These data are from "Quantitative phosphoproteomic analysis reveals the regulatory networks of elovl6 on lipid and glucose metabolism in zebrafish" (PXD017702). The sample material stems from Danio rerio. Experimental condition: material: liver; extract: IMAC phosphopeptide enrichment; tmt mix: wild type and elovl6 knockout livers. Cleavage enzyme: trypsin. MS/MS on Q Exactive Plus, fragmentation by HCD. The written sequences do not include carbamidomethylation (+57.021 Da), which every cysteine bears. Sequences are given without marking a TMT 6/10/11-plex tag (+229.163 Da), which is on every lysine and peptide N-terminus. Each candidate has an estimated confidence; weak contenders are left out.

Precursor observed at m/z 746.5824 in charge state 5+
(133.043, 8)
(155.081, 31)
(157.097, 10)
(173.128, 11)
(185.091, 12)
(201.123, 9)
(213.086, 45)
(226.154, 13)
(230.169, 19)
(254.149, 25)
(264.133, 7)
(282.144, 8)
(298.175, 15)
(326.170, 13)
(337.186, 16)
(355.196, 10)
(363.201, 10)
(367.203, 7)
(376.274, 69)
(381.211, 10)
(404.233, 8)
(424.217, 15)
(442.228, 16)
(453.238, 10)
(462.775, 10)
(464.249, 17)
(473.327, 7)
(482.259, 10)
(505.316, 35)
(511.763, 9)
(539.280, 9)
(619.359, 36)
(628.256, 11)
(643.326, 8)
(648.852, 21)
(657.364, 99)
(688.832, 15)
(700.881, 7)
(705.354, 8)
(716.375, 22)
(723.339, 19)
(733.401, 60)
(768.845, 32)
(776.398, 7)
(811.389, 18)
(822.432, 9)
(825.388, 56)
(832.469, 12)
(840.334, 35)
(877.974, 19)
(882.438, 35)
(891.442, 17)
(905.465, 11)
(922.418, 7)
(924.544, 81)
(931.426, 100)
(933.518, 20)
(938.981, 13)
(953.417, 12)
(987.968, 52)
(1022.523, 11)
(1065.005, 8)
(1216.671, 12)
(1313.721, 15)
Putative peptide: SS[Phospho]PLARTPPCCLPDIPGVTSPPSVTVNNEK, low / SSPLART[Phospho]PPCCLPDIPGVTSPPSVTVNNEK, very low / S[Phospho]SPLARTPPCCLPDIPGVTSPPSVTVNNEK, very low
Source protein: Eukaryotic translation initiation factor 4E-binding protein 1 (eif4ebp1, Q6PFS8) | Residues: 61-90 | Species: Danio rerio | Neutral mass: 3727.876 Da
Marked peaks, taking the likeliest candidate:
(133.043, 8) <imm C(cam)>
(155.081, 31) <int(PG)>
(157.097, 10) <int(GV)>
(173.128, 11) <int(VT-CO)>
(185.091, 12) <int(SP)>
(201.123, 9) <int(VT)>
(213.086, 45) <int(PD)>
(226.154, 13) <none>
(230.169, 19) <whole tag>
(254.149, 25) <int(PGV)>
(264.133, 7) <int(SPP-H2O)>
(282.144, 8) <int(SPP)>
(298.175, 15) <none>
(326.170, 13) <int(LPD)>
(337.186, 16) <none>
(355.196, 10) <int(PGVT)>
(363.201, 10) <none>
(367.203, 7) <y(4)²⁺>
(376.274, 69) <y(1)>
(381.211, 10) <int(PPSV)>
(404.233, 8) <none>
(424.217, 15) <none>
(442.228, 16) <int(PGVTS)>
(453.238, 10) <none>
(462.775, 10) <b(7)-H3PO4²⁺>
(464.249, 17) <none>
(473.327, 7) <none>
(482.259, 10) <int(PPSVT)>
(505.316, 35) <y(2)>
(511.763, 9) <b(7)²⁺>
(539.280, 9) <int(PGVTSP)>
(619.359, 36) <y(3)>
(628.256, 11) <int(PPCCL)>
(643.326, 8) <none>
(648.852, 21) <y(10)-NH3²⁺>
(657.364, 99) <y(10)²⁺>
(688.832, 15) <b(10)²⁺>
(700.881, 7) <y(11)²⁺>
(705.354, 8) <none>
(716.375, 22) <y(4)-NH3>
(723.339, 19) <none>
(733.401, 60) <y(4)>
(768.845, 32) <b(11)²⁺>
(776.398, 7) <b(12)-H3PO4²⁺>
(811.389, 18) <none>
(822.432, 9) <none>
(825.388, 56) <b(12)²⁺>
(832.469, 12) <y(5)>
(840.334, 35) <none>
(877.974, 19) <y(15)²⁺>
(882.438, 35) <b(14)-H3PO4²⁺>
(891.442, 17) <none>
(905.465, 11) <none>
(922.418, 7) <b(14)-H2O²⁺>
(924.544, 81) <b(7)-H3PO4>
(931.426, 100) <b(14)²⁺>
(933.518, 20) <y(6)>
(938.981, 13) <b(15)-H3PO4²⁺>
(953.417, 12) <none>
(987.968, 52) <b(15)²⁺>
(1022.523, 11) <b(7)>
(1065.005, 8) <b(17)²⁺>
(1216.671, 12) <y(9)>
(1313.721, 15) <y(10)>